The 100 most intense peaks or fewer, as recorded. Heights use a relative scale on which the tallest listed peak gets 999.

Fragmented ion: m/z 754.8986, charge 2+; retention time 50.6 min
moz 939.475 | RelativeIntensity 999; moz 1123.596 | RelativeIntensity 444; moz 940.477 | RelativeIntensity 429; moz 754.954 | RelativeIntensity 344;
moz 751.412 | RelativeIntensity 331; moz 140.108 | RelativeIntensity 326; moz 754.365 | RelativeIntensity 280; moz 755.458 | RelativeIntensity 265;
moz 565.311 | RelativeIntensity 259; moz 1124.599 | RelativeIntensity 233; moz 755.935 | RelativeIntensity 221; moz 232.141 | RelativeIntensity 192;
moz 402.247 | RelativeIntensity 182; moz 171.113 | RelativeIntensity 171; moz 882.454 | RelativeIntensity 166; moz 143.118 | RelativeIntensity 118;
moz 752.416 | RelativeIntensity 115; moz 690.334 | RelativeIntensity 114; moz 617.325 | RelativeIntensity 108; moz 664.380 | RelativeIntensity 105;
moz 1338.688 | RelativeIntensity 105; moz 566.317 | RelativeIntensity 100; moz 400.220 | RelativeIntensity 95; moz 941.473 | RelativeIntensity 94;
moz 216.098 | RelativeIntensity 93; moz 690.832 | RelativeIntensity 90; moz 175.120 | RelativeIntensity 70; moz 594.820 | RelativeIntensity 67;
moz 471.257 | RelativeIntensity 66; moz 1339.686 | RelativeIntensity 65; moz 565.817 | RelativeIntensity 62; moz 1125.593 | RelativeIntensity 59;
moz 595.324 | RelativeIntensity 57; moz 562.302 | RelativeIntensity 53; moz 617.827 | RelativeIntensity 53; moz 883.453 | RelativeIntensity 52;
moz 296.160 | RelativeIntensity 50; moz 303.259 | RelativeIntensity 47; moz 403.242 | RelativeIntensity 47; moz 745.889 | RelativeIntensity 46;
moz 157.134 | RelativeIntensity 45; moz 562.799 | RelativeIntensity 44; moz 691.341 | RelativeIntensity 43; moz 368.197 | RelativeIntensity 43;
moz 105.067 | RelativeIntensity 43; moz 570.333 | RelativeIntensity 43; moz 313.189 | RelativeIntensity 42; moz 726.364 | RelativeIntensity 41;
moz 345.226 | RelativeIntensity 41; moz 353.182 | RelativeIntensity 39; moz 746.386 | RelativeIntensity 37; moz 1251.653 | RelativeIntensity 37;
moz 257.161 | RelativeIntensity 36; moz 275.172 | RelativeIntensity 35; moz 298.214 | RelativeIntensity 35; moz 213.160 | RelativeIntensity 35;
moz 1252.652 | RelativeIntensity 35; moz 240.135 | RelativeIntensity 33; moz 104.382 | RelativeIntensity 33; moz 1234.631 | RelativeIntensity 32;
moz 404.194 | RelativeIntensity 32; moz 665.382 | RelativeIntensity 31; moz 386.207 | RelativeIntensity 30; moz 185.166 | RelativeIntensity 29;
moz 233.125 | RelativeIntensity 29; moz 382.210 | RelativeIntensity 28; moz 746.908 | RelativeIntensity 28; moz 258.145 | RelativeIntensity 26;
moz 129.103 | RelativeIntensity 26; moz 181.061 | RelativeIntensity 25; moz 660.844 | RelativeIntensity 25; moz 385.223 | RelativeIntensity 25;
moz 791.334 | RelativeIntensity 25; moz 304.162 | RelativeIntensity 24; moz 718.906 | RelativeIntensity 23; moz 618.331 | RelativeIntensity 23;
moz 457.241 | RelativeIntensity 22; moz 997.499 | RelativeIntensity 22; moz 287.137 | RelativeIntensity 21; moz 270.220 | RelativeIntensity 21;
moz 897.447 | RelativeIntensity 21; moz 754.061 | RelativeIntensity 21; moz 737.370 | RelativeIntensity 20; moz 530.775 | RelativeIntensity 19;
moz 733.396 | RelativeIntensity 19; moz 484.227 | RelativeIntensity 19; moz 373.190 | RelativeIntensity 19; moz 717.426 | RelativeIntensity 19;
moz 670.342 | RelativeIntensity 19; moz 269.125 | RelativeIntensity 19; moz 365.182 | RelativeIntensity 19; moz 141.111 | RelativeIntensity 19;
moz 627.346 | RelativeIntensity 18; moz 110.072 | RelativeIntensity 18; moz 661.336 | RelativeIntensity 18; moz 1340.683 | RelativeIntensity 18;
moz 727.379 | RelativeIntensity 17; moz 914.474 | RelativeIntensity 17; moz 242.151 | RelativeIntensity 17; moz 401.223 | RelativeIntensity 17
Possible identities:
1. VASQK(+56.03)GMSVYGLGR - 90%
Mods: propionylation on K5
Elemental formula: C65H109N19O20S
Theoretical neutral mass: 1507.7817 Da
Error: +0.6 ppm
Share of listed intensity explained: 66%
Cleavages seen: 12 of 13
Source protein: Calponin-3 (CNN3, Q15417)
Residues: 252-265
Organism: Homo sapiens
Neutral mass: 1507.783 Da
Labelled peaks:
y1 175.120
y2 232.141
y3 345.226
y4 402.247
y5 565.311
y6 664.380
y7 751.412
y8 882.454
y9 939.475
y10 1123.596
y10(2+) 562.302
y11 1251.653
y12 1338.688
b2 171.113
b3 258.145
b4 386.207
b6 627.346
y4-17 385.223
y7-18 733.396
y11-17 1234.631
y11-18(2+) 617.325
y12-18(2+) 660.844
y12-17(2+) 661.336
b3-18 240.135
b4-18 368.197
a2 143.118
precursor-18(2+) 745.889
internal SQ 216.098
internal K(+56.03)G 242.151
internal ASQ-18 269.125
internal ASQ 287.137
internal QK(+56.03) 313.189
internal K(+56.03)GM 373.190
internal SQK(+56.03)-18 382.210
internal SQK(+56.03) 400.220
internal SQK(+56.03)G 457.241
internal ASQK(+56.03) 471.257
internal SQK(+56.03) 13C 401.223
y10(2+) 13C 562.799
y5 13C 566.317
y11-18(2+) 13C 617.827
y11-18(2+) 13C2 618.331
y6 13C 665.382
precursor-18(2+) 13C 746.386
y7 13C 752.416
y8 13C 883.453
y9 13C 940.477
y9 13C2 941.473
y10 13C 1124.599
y10 13C2 1125.593
y11 13C 1252.652
y12 13C 1339.686
y12 13C2 1340.683

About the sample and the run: The sample material stems from Homo sapiens. Experimental condition: strain: U2OS; material: cells (histone gel bands from total extract). Cleaved with trypsin. Measured on Q Exactive HF (HCD).